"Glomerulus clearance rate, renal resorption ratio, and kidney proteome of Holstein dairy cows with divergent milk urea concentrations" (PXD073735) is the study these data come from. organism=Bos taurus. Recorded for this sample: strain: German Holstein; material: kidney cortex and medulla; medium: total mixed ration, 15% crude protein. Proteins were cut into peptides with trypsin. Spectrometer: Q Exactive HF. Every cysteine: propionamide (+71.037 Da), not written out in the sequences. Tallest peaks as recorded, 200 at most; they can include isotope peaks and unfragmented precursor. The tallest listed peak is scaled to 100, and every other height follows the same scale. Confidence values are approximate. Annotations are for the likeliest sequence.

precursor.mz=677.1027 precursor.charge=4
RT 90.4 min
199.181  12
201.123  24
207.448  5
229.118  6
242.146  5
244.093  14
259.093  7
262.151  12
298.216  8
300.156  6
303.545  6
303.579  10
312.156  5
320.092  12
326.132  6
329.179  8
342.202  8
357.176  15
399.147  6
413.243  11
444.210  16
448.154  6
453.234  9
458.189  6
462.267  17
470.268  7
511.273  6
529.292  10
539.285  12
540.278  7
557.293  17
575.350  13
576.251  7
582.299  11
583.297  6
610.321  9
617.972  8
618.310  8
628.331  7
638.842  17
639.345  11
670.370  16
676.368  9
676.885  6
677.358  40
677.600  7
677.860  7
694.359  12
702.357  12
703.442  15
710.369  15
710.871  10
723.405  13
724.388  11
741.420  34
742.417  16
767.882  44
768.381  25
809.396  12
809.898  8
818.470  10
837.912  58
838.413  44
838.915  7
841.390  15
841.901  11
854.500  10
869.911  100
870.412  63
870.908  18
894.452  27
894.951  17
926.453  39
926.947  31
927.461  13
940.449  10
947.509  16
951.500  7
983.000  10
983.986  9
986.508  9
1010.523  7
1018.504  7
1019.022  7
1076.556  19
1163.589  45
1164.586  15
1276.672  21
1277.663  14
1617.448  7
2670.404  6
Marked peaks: b2 201.123, int(DI) 229.118, int(QD) 244.093, int(DE(me)) 259.093, y2 262.151, b3-NH3 312.156, int(GM(ox)D) 320.092, b3 329.179, int(DII) 342.202, int(LQD) 357.176, b4 444.210, y4 462.267, b5-H2O 539.285, b5 557.293, y5 575.350, y10 2+ 582.299, y16 3+ 617.972, y16 3+ isotope 618.310, y11 2+ 638.842, y11 2+ isotope 639.345, b6 670.370, y6 703.442, y12 2+ 710.369, y12 2+ isotope 710.871, b7-H2O 723.405, b7-NH3 724.388, b7 741.420, b7 isotope 742.417, y13 2+ 767.882, y13 2+ isotope 768.381, y14-CH4SO 2+ 809.396, y14-CH4SO 2+ isotope 809.898, y7 818.470, y15-CH4SO 2+ 837.912, y15-CH4SO 2+ isotope 838.413, y15-CH4SO 2+ 2nd isotope 838.915, y14 2+ 841.390, b8 854.500, y15 2+ 869.911, y15 2+ isotope 870.412, y15 2+ 2nd isotope 870.908, y16-CH4SO 2+ 894.452, y16-CH4SO 2+ isotope 894.951, y16 2+ 926.453, y16 2+ isotope 926.947, y8 947.509, y17 2+ 983.000, y18-CH4SO 2+ 986.508, y18 2+ 1018.504, y9 1076.556, y10 1163.589, y10 isotope 1164.586, y11 1276.672
Hits:
1. SLQDIIAILGM(ox)DE(me)LSEEDKLTVSR, probability 90%
PTMs: oxidation on M11 and methylation on E13
Chemical formula: C115H197N29O43S
Monoisotopic mass: 2704.3841 Da
Precursor mass error: -0.9 ppm
Bond coverage: 20 of 23
Observed mass: 2704.382 Da
Order not shown by the fragments: S1-L2, T21-V22, S23-R24